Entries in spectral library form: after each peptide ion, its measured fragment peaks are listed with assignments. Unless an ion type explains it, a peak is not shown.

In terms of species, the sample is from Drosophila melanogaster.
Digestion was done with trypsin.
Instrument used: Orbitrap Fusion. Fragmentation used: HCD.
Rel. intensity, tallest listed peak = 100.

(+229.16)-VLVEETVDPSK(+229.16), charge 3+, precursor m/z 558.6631
157.097	2	int(PS-CO)
167.082	3	int(PS-H2O)
173.129	6	int(TV-CO)
185.092	8	int(PS)
201.124	3	int(TV)
213.087	8	int(DP)
215.103	2	int(VD)
230.170	20	tag ion
231.098	1	int(ET)
241.082	4	int(EE-H2O)
259.093	3	int(EE)
280.684	24	y3++
301.244	6	a1
316.150	3	int(TVD)
329.239	18	b1
338.198	2	y4++
376.276	28	y1
414.328	2	a2
442.323	33	b2
445.297	3	y2-H2O
463.308	47	y2
513.397	4	a3
541.392	42	b3
542.353	3	y3-H2O
560.361	100	y3
642.440	4	a4
657.378	2	y4-H2O
670.435	43	b4
675.388	24	y4
771.483	6	a5
774.457	2	y5
799.478	34	b5
872.531	4	a6
882.515	21	b6-H2O
900.526	15	b6
1114.621	3	b8
Probability correct: 99%

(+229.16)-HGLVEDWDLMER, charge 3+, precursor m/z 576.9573
158.093	3	y1-NH3
159.092	39	imm W
175.119	25	y1
184.118	11	b1++
201.124	7	int(VE-CO)
212.629	12	b2++
227.067	3	int(ED-H2O)
229.118	7	int(VE)
230.170	14	tag ion
233.096	2	int(ME-CO)
245.077	2	int(ED)
261.090	4	int(ME)
269.171	13	b3++
274.119	8	int(DW-CO)
287.135	7	y2-NH3
302.114	9	int(DW)
304.162	8	y2
318.705	5	b4++
339.234	5	a1
344.146	3	int(VED)
367.229	18	b1
383.227	3	b5++
396.256	2	a2
415.198	2	int(WDL)
417.141	8	int(DWD)
418.176	7	y3-NH3
424.251	73	b2
435.202	21	y3
440.740	6	b6++
509.341	28	a3
530.226	2	int(VEDW)
531.261	3	y4-NH3
537.335	100	b3
546.184	2	int(EDWD)
548.287	57	y4
608.409	6	a4
636.404	22	b4
646.286	3	y5-NH3
663.315	46	y5
737.452	2	a5
765.448	8	b5
849.395	30	y6
880.475	22	b6
964.422	21	y7
1075.454	7	y8-H2O
1093.464	14	y8
1192.534	2	y9
Probability correct: 99%

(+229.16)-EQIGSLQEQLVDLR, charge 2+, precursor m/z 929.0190
158.092	4	y1-NH3
175.119	21	y1
230.170	42	tag ion
242.150	3	int(QI)
258.108	5	int(QE)
271.176	7	y2-NH3
288.203	100	y2
331.218	12	a1
359.212	25	b1
386.203	4	y3-NH3
403.229	5	y3
459.276	9	a2
487.271	34	b2
572.360	9	a3
600.355	14	b3
657.377	9	b4
716.414	4	a5
726.395	3	b5-H2O
743.441	7	y6
744.409	17	b5
829.497	4	a6
839.482	3	b6-H2O
857.493	12	b6
872.484	3	y7
985.552	9	b7
1000.541	3	y8
1114.586	7	b8
1200.658	3	y10
1242.653	7	b9
1243.656	7	b9 iso1
1257.680	10	y11
1258.682	13	y11 iso1
1355.736	3	b10
1370.762	4	y12
1371.767	6	y12 iso1
1498.821	3	y13
1569.830	5	b12
1570.834	8	b12 iso1
Probability correct: 99%

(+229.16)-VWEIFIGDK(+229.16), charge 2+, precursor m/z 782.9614
120.081	11	imm F
159.092	4	imm W
230.170	100	tag ion
301.243	31	a1
316.129	7	int(WE)
329.238	45	b1
376.275	59	y1
429.212	4	int(WEI)
487.323	5	a2
491.302	8	y2
515.318	17	b2
548.323	31	y3
616.365	14	a3
644.360	51	b3
661.408	18	y4
729.449	20	a4
757.444	29	b4
808.476	29	y5
876.515	5	a5
904.513	27	b5
921.560	15	y6
1017.595	10	b6
1050.602	8	y7
1074.615	3	b7
1189.643	10	b8
1236.681	21	y8
Probability correct: 99%

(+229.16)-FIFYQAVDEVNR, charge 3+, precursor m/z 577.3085
120.081	22	imm F
136.076	73	imm Y
175.119	12	y1
215.103	3	int(VD)
230.170	26	tag ion
245.077	9	int(DE)
272.135	10	y2-NH3
289.162	5	y2
292.129	6	int(YQ)
344.145	5	int(VDE)
349.243	6	a1
371.203	3	y3-NH3
377.238	30	b1
388.230	13	y3
415.182	3	int(AVDE)
462.328	9	a2
490.322	61	b2
499.262	4	y4-H2O
517.273	31	y4
609.396	11	a3
615.272	3	y5-NH3
632.300	47	y5
637.391	100	b3
731.368	26	y6
772.459	8	a4
800.454	24	b4
802.405	29	y7
913.437	8	y8-NH3
928.513	10	b5
929.516	10	b5 iso1
930.463	4	y8
999.549	4	b6
Probability correct: 99%

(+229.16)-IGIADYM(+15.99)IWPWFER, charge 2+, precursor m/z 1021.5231
120.081	5	imm F
159.092	4	imm W
175.119	12	y1
230.170	49	tag ion
315.259	11	a1
343.254	15	b1
400.275	12	b2
485.365	8	a3
513.359	11	b3
584.397	6	b4
699.424	27	b5
717.335	6	y5-NH3
734.362	12	y5
834.492	11	a6
862.488	7	b6
903.414	4	y6-NH3
920.440	7	y6
945.524	8	b7-CH4SO
989.524	100	precursor-CH4SO++
1009.523	5	b7
1033.525	4	y7
1058.608	10	b8-CH4SO
1122.606	4	b8
1244.688	5	b9-CH4SO
1279.625	16	y9-CH4SO
1394.651	4	y10-CH4SO
1465.688	8	y11-CH4SO
1635.795	11	y13-CH4SO
Probability correct: 99%